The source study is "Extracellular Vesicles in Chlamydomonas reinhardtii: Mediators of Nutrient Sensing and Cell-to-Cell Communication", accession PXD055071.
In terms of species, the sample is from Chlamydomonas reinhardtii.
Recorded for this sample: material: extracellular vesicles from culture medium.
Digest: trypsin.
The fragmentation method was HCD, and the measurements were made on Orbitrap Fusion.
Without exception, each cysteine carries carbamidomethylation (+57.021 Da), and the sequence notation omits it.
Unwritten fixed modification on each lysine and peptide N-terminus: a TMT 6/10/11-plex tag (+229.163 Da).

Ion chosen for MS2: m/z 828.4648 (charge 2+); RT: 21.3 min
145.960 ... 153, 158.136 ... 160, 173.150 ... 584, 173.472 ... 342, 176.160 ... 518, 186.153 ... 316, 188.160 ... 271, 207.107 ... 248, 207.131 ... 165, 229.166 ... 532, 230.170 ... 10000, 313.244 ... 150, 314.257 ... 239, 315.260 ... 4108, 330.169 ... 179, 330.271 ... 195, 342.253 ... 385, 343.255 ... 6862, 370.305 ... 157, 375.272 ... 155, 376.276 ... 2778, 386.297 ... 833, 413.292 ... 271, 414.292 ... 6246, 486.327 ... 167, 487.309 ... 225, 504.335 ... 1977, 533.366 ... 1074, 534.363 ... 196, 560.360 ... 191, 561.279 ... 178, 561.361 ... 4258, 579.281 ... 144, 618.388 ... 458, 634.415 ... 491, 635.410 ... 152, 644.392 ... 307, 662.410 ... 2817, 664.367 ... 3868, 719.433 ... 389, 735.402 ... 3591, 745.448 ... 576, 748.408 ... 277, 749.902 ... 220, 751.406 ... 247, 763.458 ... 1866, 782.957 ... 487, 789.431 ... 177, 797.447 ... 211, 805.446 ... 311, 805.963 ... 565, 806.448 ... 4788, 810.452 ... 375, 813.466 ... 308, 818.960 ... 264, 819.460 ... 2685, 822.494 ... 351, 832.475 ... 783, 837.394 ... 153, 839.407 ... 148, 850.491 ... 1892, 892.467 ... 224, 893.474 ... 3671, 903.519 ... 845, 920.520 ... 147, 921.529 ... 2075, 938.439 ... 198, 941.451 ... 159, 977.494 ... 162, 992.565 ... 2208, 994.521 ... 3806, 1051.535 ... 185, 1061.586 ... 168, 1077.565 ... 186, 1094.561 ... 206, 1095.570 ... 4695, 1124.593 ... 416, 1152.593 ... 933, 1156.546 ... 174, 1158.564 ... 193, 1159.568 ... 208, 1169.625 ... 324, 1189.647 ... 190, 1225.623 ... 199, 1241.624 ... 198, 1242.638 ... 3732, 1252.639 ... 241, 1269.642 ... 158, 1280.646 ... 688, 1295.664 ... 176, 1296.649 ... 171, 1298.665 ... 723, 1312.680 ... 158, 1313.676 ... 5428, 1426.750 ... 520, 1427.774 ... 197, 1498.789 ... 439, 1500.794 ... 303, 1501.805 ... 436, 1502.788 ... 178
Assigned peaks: 376.276 -> y_1 | 504.335 -> y_2 | 664.367 -> y_3 | 735.402 -> y_4 | 806.448 -> y_5 | 893.474 -> y_6 | 994.521 -> y_7 | 1095.570 -> y_8 | 1242.638 -> y_9 | 1313.676 -> y_10 | 343.255 -> b_1 | 414.292 -> b_2 | 561.361 -> b_3 | 662.410 -> b_4 | 763.458 -> b_5 | 850.491 -> b_6 | 921.529 -> b_7 | 992.565 -> b_8 | 1152.593 -> b_9 | 1280.646 -> b_10 | 486.327 -> y_2-H2O | 487.309 -> y_2-NH3 | 977.494 -> y_7-NH3 | 1077.565 -> y_8-H2O | 1295.664 -> y_10-H2O | 1296.649 -> y_10-NH3 | 644.392 -> b_4-H2O | 745.448 -> b_5-H2O | 832.475 -> b_6-H2O | 903.519 -> b_7-H2O | 315.260 -> a_1 | 386.297 -> a_2 | 533.366 -> a_3 | 634.415 -> a_4 | 822.494 -> a_6 | 1124.593 -> a_9 | 819.460 -> precursor-H2O²⁺ | 230.170 -> intact tag
Candidate: IAFTTSAACQK
Confidence: 99%
Next best: none
Modified residues: only the fixed ones; Precursor mass error: +1.9 ppm; Intensity explained: 85%; Source protein: Pherophorin domain-containing protein (CHLRE_10g451752v5, A0A2K3DB82); Location: 99-109; Taxon: Chlamydomonas reinhardtii; Order not fixed by the main ion series: none